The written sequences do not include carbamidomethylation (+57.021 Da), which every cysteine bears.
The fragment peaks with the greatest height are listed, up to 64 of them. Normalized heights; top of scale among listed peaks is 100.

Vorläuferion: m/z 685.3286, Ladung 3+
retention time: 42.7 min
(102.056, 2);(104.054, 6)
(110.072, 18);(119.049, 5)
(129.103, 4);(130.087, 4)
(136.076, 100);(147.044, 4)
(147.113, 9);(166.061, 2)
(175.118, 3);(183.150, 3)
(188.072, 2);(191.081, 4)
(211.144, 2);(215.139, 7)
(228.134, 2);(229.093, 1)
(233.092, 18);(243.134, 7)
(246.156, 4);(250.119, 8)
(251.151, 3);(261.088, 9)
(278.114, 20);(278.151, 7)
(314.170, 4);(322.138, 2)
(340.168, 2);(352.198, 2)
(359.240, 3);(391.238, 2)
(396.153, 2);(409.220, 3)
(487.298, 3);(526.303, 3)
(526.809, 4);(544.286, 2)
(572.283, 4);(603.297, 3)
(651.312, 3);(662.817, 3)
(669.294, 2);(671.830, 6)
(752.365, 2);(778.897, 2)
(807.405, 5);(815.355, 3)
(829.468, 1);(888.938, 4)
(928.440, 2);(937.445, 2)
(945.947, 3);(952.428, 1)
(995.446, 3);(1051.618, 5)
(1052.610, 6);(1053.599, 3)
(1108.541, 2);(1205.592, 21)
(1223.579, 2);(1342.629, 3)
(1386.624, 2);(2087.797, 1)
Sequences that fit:
1) YNYGTIHPINETMELMK (99%)
Calculated mass: 2052.9649 Da
Matched intensity: 75%
Bonds covered: 13 of 16
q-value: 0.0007
Order not fixed by the main ion series: T5-I6, N10-E11, M13-E14
Fragment matches:
(102.056, 2) [immonium E];(104.054, 6) [immonium M]
(110.072, 18) [immonium H];(119.049, 5) [none]
(129.103, 4) [y1-18];(130.087, 4) [y1-17]
(136.076, 100) [immonium Y];(147.044, 4) [none]
(147.113, 9) [y1];(166.061, 2) [none]
(175.118, 3) [none];(183.150, 3) [internal PI-28]
(188.072, 2) [none];(191.081, 4) [none]
(211.144, 2) [internal PI];(215.139, 7) [internal TI]
(228.134, 2) [internal IN];(229.093, 1) [none]
(233.092, 18) [none];(243.134, 7) [internal EL]
(246.156, 4) [none];(250.119, 8) [a2]
(251.151, 3) [internal IH];(261.088, 9) [b2-17]
(278.114, 20) [b2];(278.151, 7) [y2]
(314.170, 4) [none];(322.138, 2) [internal YGT]
(340.168, 2) [none];(352.198, 2) [internal TIH]
(359.240, 3) [none];(391.238, 2) [y3]
(396.153, 2) [none];(409.220, 3) [internal GTIH]
(487.298, 3) [none];(526.303, 3) [none]
(526.809, 4) [none];(544.286, 2) [none]
(572.283, 4) [none];(603.297, 3) [y10^2]
(651.312, 3) [y5];(662.817, 3) [y11-18^2]
(669.294, 2) [none];(671.830, 6) [y11^2]
(752.365, 2) [y6];(778.897, 2) [y13^2]
(807.405, 5) [y14^2];(815.355, 3) [none]
(829.468, 1) [none];(888.938, 4) [y15^2]
(928.440, 2) [b8-18];(937.445, 2) [y16-17^2]
(945.947, 3) [y16^2];(952.428, 1) [none]
(995.446, 3) [y8];(1051.618, 5) [none]
(1052.610, 6) [none];(1053.599, 3) [none]
(1108.541, 2) [y9];(1205.592, 21) [y10]
(1223.579, 2) [none];(1342.629, 3) [y11]
(1386.624, 2) [b12-17];(2087.797, 1) [none]

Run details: Digestion was done with trypsin. Precursors were fragmented using HCD; instrument: Q Exactive HF.